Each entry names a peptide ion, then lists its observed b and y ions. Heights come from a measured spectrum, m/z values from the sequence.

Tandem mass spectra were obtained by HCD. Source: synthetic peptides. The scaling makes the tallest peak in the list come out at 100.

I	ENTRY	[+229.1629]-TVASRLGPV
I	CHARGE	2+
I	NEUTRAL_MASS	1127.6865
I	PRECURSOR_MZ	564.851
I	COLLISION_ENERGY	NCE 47
peak_mz    INTENSITY  Annotation
215.139    100.00     y2
272.160    28.00      y3
331.218    46.00      b1
372.732    17.00      b5^2
385.245    4.00       y4
430.286    46.00      b2
501.323    46.00      b3
506.311    2.00       b8^2
541.346    5.00       y5
588.355    26.00      b4
628.378    8.00       y6
699.415    40.99      y7
798.483    14.00      y8

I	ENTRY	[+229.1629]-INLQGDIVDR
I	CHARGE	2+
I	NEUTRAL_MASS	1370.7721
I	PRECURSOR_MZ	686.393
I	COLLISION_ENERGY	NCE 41
peak_mz    INTENSITY  Annotation
175.119    100.00     y1
290.146    8.00       y2
343.254    26.00      b1
389.214    6.00       y3
457.297    46.00      b2
502.298    52.00      y4
570.381    20.00      b3
617.325    3.00       y5
674.347    7.00       y6
698.440    10.00      b4
755.461    4.00       b5
802.405    5.00       y7
870.488    52.00      b6
915.489    5.00       y8
983.572    5.00       b7
1029.532   12.00      y9
1082.641   1.00       b8

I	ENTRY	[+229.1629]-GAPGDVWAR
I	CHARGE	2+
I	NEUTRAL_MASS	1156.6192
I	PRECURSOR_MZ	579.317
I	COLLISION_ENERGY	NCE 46
peak_mz    INTENSITY  Annotation
175.119    52.00      y1
246.156    8.00       y2
287.192    27.00      b1
358.229    36.01      b2
432.235    7.00       y3
455.282    1.00       b3
512.303    6.00       b4
531.304    42.99      y4
627.330    100.00     b5
703.352    3.00       y6
726.398    13.00      b6
800.405    9.00       y7
871.442    2.00       y8

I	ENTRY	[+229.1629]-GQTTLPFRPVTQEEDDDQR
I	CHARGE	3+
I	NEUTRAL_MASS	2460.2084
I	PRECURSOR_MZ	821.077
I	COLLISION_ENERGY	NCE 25
peak_mz    INTENSITY  Annotation
175.119    4.00       y1
303.178    73.00      y2
415.250    1.00       b2
418.204    9.00       y3
533.231    8.00       y4
565.830    11.00      b8^2
617.346    2.00       b4
648.258    2.00       y5
663.890    2.00       b10^2
666.289    2.00       y11^2
714.414    1.00       b11^2
730.430    7.00       b5
777.301    2.00       y6
778.443    2.00       b12^2
842.965    5.00       b13^2
866.400    3.00       y14^2
907.486    5.00       b14^2
922.942    1.00       y15^2
964.999    18.99      b15^2
973.466    2.00       y16^2
1022.513   18.01      b16^2
1023.990   2.00       y17^2
1080.026   100.00     b17^2
1088.019   1.00       y18^2
1135.450   1.00       y9
1144.056   4.00       b18^2
1331.571   5.00       y11

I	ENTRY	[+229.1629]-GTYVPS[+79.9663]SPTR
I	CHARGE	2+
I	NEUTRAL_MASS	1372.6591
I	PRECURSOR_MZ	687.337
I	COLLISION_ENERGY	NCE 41
peak_mz    INTENSITY  Annotation
175.119    75.98      y1
276.167    3.00       y2
287.192    21.00      b1
373.219    12.00      y3
388.239    48.00      b2
460.251    11.00      y4
551.303    100.00     b3
650.371    58.01      b4

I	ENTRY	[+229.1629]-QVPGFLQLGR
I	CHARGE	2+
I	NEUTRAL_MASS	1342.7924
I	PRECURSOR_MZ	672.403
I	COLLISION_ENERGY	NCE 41
peak_mz    INTENSITY  Annotation
175.119    21.00      y1
232.140    6.00       y2
345.224    6.00       y3
358.229    100.00     b1
457.297    38.99      b2
473.283    5.00       y4
586.367    4.00       y5
611.371    18.99      b4
733.436    3.00       y6
758.440    26.00      b5
790.457    5.00       y7
871.524    12.00      b6
887.510    52.00      y8
986.578    12.00      y9
999.582    4.00       b7

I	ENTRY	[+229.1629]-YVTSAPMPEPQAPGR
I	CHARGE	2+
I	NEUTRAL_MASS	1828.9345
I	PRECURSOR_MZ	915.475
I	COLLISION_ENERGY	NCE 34
peak_mz    INTENSITY  Annotation
175.119    10.00      y1
329.193    23.00      y3
393.234    72.02      b1
400.230    10.00      y4
492.302    52.98      b2
593.350    32.01      b3
625.342    100.00     y6
680.382    49.00      b4
751.419    60.01      b5
848.472    5.00       b6
851.437    26.00      y8
979.512    33.01      b7
982.477    7.00       y9
1079.530   77.00      y10
1150.567   18.01      y11
1205.607   28.00      b9
1237.599   22.00      y12
1338.647   39.99      y13
1430.719   4.00       b11
1437.715   28.00      y14
1501.756   3.00       b12

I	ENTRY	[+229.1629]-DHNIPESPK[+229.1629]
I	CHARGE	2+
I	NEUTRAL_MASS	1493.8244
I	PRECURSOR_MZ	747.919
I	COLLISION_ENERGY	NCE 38
peak_mz    INTENSITY  Annotation
345.197    37.01      b1
376.276    15.00      y1
473.328    52.00      y2
482.256    22.00      b2
560.361    27.00      y3
596.299    85.01      b3
689.403    5.00       y4
709.383    54.98      b4
786.456    100.00     y5
899.540    9.00       y6
935.478    6.00       b6
1013.583   6.00       y7
1022.510   3.00       b7
1150.642   4.00       y8